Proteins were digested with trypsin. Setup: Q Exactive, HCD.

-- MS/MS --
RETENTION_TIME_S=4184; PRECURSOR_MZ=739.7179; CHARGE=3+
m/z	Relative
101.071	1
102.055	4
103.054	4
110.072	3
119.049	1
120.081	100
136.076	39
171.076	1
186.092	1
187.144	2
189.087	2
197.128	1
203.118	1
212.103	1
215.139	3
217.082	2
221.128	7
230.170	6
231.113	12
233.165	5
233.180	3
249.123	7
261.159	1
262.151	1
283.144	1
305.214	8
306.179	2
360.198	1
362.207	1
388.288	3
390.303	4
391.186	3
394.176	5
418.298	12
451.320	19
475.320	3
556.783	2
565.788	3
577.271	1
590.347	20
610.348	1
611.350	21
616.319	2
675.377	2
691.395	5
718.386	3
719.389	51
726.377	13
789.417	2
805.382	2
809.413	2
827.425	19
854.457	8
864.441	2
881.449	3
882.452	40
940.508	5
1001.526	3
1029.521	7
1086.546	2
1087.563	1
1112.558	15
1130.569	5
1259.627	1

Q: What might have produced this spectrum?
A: [TMTpro]-IGDEYFTFITDC[Carbamidomethyl]K[TMTpro]
Match probability: 99%

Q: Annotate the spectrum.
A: Imm-E = 102.055, Imm-F = 120.081, Imm-Y = 136.076, internal IT-CO = 187.144, internal TD-CO = 189.087, internal IT-H2O = 197.128, internal IT = 215.139, internal TD = 217.082, internal FT-CO = 221.128, internal FT-H2O = 231.113, internal FI-CO = 233.165, internal FT = 249.123, internal FI = 261.159, cleaved tag = 305.214, y(2)^2 = 306.179, internal TFI = 362.207, a(1) = 390.303, b(1) = 418.298, y(1) = 451.320, b(2) = 475.320, b(3) = 590.347, y(2) = 611.350, a(4) = 691.395, b(4) = 719.389, y(3) = 726.377, y(4)-H2O = 809.413, y(4) = 827.425, a(5) = 854.457, b(5)-H2O = 864.441, b(5) = 882.452, y(5) = 940.508, a(6) = 1001.526, b(6) = 1029.521, b(7)-H2O = 1112.558, b(7) = 1130.569, b(8)-H2O = 1259.627